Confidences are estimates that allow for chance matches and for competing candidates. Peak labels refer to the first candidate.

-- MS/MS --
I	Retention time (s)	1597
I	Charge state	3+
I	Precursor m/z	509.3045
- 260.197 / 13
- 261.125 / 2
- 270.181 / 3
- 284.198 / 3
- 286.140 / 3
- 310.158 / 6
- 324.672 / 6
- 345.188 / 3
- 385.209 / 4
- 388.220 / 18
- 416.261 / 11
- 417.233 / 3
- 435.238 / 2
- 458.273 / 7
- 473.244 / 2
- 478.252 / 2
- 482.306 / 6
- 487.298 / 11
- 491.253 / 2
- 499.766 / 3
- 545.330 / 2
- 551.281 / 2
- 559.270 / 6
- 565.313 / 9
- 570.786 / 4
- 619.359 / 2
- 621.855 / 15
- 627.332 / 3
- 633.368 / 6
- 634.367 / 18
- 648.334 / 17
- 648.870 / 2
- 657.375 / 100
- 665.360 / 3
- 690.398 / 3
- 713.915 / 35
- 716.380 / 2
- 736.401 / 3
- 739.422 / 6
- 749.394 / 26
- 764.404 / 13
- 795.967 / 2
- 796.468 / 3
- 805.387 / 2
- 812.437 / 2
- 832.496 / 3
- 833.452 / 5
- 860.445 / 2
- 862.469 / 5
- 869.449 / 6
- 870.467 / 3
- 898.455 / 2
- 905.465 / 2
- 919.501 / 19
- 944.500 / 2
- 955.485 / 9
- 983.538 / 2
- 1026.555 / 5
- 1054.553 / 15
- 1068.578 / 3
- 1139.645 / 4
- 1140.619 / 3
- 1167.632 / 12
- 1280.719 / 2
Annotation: [(260.20, "y2"), (284.20, "b3"), (286.14, "int. EGV"), (499.77, "y9-H2O(2+)"), (545.33, "y5"), (565.31, "y10(2+)"), (621.86, "y11(2+)"), (657.38, "y12(2+)"), (690.40, "b13(2+)"), (713.92, "y13(2+)"), (1139.65, "a11"), (1167.63, "b11")]
Candidate sequences: {"VLALLRGEEEGVLK": 0.99}
Mods: none
Elemental formula: C68H120N18O21
Calculated monoisotopic mass: 1524.8875 Da
Cleavages seen: 8 of 13
Measured neutral mass: 1524.892 Da
Stretches of unproven order: L5-E9, E10-G11
Probable co-eluting peptide: VGLDFAGALR/2 at m/z 509.79, with b3 270.18, b4 385.21, y4 416.26, y5 487.30, y6 634.37, y7 749.39, y9 919.50

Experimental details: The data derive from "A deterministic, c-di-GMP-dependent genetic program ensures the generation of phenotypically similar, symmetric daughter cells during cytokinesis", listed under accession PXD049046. Species sampled: Myxococcus xanthus. Recorded for this sample: material: cells; treatment: biotin 100 µM and cephalexin 35 µg/ml; time: 4 h; medium: 1% CTT liquid medium; extract: streptavidin enrichment of biotinylated proteins, on-bead tryptic digest. The peptides come from proteins digested with trypsin. Spectra were acquired by HCD fragmentation; the instrument was Orbitrap Exploris 480.